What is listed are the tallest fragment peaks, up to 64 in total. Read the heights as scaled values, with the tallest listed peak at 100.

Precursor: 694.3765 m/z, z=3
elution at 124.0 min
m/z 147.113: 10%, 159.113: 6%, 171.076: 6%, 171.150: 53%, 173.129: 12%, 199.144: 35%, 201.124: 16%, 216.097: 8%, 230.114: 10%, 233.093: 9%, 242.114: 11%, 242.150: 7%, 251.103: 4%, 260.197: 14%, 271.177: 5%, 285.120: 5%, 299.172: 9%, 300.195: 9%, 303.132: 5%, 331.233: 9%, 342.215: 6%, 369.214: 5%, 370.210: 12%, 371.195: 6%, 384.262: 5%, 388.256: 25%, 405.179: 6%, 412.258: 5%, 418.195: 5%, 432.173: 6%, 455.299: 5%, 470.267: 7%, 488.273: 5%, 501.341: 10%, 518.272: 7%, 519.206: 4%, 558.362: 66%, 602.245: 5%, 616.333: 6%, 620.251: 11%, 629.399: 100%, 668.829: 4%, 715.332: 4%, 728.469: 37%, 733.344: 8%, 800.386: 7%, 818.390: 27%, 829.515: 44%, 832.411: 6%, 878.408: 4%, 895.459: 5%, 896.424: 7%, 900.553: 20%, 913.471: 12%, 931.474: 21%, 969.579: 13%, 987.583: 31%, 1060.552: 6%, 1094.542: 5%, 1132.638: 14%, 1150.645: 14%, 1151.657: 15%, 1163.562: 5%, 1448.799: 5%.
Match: VVTSTQSDIYSATVAGIGALK [50%] or VVTSTQSDLYSATVAGIGALK [50%]
These differ only by I and L, which have the same mass.
Measured neutral mass: 2080.108 Da
Peak assignments, assuming the first: {"147.11": "y1", "171.15": "a2", "173.13": "internal-VT-CO", "199.14": "b2", "201.12": "internal-VT", "216.10": "internal-QS", "230.11": "internal-TQ", "233.09": "internal-YS-H2O", "242.15": "internal-AGI", "251.10": "internal-YS", "260.20": "y2", "299.17": "internal-AGIG", "300.20": "b3", "331.23": "y3", "369.21": "b4-H2O", "388.26": "y4", "418.20": "internal-TSTQ", "432.17": "internal-TQSD", "470.27": "b5-H2O", "488.27": "b5", "501.34": "y5", "558.36": "y6", "616.33": "b6", "629.40": "y7", "728.47": "y8", "800.39": "b8-H2O", "818.39": "b8", "829.52": "y9", "900.55": "y10", "913.47": "b9-H2O", "931.47": "b9", "969.58": "y11-H2O", "987.58": "y11", "1094.54": "b10", "1132.64": "y12-H2O", "1150.65": "y12", "1151.66": "y12 iso1", "1163.56": "b11-H2O"}

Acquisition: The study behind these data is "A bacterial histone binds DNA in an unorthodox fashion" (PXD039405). Conditions of this sample: organism: Bdellovibrio bacteriovorus; material: cells; extract: whole cell extract; method: Q Exactive, HCD, 120 min gradient. Proteolysis: trypsin. Which fragmentation method? HCD.